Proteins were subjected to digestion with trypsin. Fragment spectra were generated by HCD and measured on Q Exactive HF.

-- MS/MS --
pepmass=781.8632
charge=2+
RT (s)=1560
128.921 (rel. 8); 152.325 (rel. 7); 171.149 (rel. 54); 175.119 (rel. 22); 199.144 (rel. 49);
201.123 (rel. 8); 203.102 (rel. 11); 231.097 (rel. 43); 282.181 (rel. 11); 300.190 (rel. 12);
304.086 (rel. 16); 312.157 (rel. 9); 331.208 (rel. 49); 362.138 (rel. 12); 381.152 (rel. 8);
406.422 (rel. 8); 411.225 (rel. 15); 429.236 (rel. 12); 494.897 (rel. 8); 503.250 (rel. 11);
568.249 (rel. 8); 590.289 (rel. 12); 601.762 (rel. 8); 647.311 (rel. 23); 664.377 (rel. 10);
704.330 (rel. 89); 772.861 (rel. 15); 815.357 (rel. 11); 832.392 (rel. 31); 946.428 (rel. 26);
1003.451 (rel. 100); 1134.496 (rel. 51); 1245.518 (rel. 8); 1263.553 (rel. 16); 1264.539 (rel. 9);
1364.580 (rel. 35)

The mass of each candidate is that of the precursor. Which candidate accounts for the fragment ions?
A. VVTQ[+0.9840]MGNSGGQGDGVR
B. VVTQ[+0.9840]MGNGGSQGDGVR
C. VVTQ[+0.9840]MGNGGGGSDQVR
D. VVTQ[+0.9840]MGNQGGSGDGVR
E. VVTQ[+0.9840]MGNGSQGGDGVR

D

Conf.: 0.99
Annotated peaks: 171.149: a2 | 175.119: y1 | 199.144: b2 | 201.123: int VT | 203.102: int TQ[+0.9840]-CO | 231.097: int TQ[+0.9840] | 282.181: b3-H2O | 300.190: b3 | 331.208: y3 | 362.138: int TQ[+0.9840]M | 411.225: b4-H2O | 429.236: b4 | 503.250: y5 | 590.289: y6 | 647.311: y7 | 704.330: y8 | 772.861: parent-H2O^2+ | 815.357: y9-NH3 | 832.392: y9 | 946.428: y10 | 1003.451: y11 | 1134.496: y12 | 1245.518: y13-H2O | 1263.553: y13 | 1364.580: y14